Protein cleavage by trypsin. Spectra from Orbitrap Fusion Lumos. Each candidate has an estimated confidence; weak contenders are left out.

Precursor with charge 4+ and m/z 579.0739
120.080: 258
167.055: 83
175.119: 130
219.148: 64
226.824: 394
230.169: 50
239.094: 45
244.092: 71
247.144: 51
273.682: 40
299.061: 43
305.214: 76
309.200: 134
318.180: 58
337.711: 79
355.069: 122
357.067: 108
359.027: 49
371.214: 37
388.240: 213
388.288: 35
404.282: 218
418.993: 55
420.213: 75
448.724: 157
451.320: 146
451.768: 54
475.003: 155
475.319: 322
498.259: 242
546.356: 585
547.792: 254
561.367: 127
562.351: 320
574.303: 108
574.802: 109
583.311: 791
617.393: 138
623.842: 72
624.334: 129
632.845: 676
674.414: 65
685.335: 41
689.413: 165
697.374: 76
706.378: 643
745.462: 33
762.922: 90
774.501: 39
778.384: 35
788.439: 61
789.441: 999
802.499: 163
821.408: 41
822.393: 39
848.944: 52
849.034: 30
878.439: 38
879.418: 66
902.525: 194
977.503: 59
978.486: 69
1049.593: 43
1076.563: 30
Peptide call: (+304.21)-VAAAGDLFVAVVGHQADGRR
Confidence in the match: confident
PTMs: a TMTpro tag on the N-terminus; Elemental formula: C95[13C]7H166N30[15N]2O29; Backbone bonds with an ion: 16 of 19; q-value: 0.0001; Order taken from the database: H14-Q15, A16-D17, G18-R19
What each peak is:
175.119,y1
388.240,y3
574.303,y5
420.213,y7^2
448.724,y8^2
498.259,y9^2
547.792,y10^2
583.311,y11^2
632.845,y12^2
706.378,y13^2
762.922,y14^2
848.944,y16^2
404.282,b1
475.319,b2
546.356,b3
617.393,b4
674.414,b5
789.441,b6
902.525,b7
1049.593,b8
371.214,y3-NH3
685.335,y6-NH3
821.408,y7-H2O
822.393,y7-NH3
878.439,y8-H2O
879.418,y8-NH3
977.503,y9-H2O
978.486,y9-NH3
1076.563,y10-H2O
574.802,y11-NH3^2
623.842,y12-H2O^2
624.334,y12-NH3^2
697.374,y13-H2O^2
219.148,FV-CO internal
244.092,AGD internal
247.144,FV internal
318.180,FVA internal
120.080,imm(F)
305.214,whole tag